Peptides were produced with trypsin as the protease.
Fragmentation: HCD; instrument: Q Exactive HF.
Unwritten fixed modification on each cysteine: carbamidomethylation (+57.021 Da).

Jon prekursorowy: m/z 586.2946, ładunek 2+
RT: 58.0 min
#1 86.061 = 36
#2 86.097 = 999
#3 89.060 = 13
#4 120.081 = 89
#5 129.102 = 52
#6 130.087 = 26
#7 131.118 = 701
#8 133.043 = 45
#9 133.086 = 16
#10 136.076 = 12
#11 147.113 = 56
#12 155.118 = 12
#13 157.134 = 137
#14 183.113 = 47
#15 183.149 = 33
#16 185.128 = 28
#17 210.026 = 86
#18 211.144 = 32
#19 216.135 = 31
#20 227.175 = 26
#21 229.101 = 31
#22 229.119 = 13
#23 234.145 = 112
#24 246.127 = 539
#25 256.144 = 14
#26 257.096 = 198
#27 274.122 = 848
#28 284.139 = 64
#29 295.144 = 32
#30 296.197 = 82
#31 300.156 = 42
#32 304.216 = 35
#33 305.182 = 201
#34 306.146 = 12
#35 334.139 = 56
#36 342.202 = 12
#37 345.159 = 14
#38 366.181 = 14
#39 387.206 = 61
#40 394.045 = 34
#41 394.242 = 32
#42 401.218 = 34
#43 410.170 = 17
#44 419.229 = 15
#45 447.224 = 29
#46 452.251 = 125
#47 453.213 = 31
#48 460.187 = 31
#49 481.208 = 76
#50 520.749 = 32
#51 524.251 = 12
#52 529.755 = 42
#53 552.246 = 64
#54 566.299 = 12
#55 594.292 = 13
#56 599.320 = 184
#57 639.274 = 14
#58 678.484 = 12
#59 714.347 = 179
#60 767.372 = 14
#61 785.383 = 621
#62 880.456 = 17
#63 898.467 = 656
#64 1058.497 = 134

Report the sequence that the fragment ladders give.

The precursor has m/z 586.2946 and charge 2+, which gives a neutral mass of 1170.575 Da.

y series (read from the C-terminus; start 19.018, water plus a proton):
y1 147.113: +128.095 = K
y2 234.145: +87.032 = S
y3 305.182: +71.037 = A
y4 452.251: +147.069 = F
y5 599.320: +147.069 = F
y6 714.347: +115.027 = D
y7 785.383: +71.036 = A
y8 898.467: +113.084 = L/I
y9 1058.497: +160.030 = C(+57.02)
Gap from the last y ion to MH+: 113.08 = L/I

With a proton (1.007) as the starting point, the b ladder from the N-terminus reads:
b2 274.122: +273.115 = a gap, perhaps C(+57.02) + L/I, or S + W
b3 387.206: +113.084 = L/I

Peptide match LCIADFFASK; calc. mass 1170.574 Da. The masses do not tell L from I, so that choice is not read from the ladders.

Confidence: almost certain, 99%
Peak identities: y1 +K 147.11, y2 +S 234.15, y3 +A 305.18, y4 +F 452.25, y5 +F 599.32, y6 +D 714.35, y7 +A 785.38, y8 +I 898.47, y9 +C 1058.50, y9++ 529.76, b2 +LC 274.12, b3 +I 387.21, y1-H2O 129.10, y1-NH3 130.09, y2-H2O 216.14, y7-H2O 767.37, y8-H2O 880.46, y9-H2O++ 520.75, a2 246.13, int(IA-CO) 157.13, int(IA) 185.13, int(FF) 295.14, int(IAD) 300.16, int(FAS) 306.15, int(ADF) 334.14, int(CIA) 345.16, int(FFA) 366.18, int(DFF) 410.17, int(IADF) 447.22, int(FFAS) 453.21, int(CIAD) 460.19, int(ADFF) 481.21, imm(L/I) 86.10, imm(F) 120.08, imm(C(cam)) 133.04